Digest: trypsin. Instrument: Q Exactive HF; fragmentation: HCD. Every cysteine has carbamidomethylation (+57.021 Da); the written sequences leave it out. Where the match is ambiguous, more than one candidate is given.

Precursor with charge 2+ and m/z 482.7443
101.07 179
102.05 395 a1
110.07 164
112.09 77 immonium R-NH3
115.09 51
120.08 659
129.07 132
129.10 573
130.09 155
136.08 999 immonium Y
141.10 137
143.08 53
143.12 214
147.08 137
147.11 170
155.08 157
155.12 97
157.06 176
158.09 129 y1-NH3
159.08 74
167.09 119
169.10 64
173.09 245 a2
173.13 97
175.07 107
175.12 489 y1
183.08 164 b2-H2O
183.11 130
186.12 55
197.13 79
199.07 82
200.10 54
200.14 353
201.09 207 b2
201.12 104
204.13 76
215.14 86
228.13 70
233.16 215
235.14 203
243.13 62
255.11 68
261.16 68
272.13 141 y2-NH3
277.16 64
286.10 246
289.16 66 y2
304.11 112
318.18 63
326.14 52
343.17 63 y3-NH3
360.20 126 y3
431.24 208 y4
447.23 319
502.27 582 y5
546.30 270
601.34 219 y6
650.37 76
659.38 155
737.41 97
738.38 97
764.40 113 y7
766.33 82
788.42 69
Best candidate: EAYVAAANR [firm, 99%]
Calculated monoisotopic mass: 963.4774 Da; Explained intensity: 38%; Bond coverage: 7 of 8; Precursor neutral mass: 963.474 Da; Order taken from the database: E1-A2